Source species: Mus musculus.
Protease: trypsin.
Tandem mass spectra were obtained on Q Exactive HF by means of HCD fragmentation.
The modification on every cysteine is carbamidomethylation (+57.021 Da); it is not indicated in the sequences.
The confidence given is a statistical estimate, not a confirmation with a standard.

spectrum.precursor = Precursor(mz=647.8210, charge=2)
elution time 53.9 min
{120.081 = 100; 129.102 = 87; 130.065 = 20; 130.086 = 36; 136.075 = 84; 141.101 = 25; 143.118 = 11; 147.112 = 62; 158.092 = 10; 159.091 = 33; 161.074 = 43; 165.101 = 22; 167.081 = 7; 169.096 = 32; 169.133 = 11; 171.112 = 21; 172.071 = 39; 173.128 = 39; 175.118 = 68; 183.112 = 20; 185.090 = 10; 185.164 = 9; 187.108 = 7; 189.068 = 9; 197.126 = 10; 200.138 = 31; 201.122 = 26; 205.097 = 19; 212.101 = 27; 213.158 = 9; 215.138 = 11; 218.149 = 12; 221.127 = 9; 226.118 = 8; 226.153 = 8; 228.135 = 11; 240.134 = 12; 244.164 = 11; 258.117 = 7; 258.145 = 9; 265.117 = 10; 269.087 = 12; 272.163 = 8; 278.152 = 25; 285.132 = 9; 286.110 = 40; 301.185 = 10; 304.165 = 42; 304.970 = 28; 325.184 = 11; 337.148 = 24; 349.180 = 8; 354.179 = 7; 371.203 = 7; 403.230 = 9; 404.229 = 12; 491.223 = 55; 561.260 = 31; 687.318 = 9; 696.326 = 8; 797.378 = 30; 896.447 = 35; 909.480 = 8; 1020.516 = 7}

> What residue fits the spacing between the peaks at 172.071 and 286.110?
The spacing comes out at 114.039. That corresponds to asparagine (N), residue mass 114.043.

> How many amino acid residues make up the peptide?
11 amino acid residues.

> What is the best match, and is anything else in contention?
GNNIVTYEWAK, probability 99%

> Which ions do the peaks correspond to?
147.112 y1
218.149 y2
404.229 y3
696.326 y5
797.378 y6
896.447 y7
172.071 b2
286.110 b3
129.102 y1-H2O
130.086 y1-NH3
200.138 y2-H2O
201.122 y2-NH3
269.087 b3-NH3
258.117 a3
136.075 Y immonium
159.091 W immonium

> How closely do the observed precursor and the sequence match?
Theoretical m/z = 647.8250, thus error = -6.1 ppm.

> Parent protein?
Helicase ARIP4 (Rad54l2, Q99NG0), residues 695 to 705.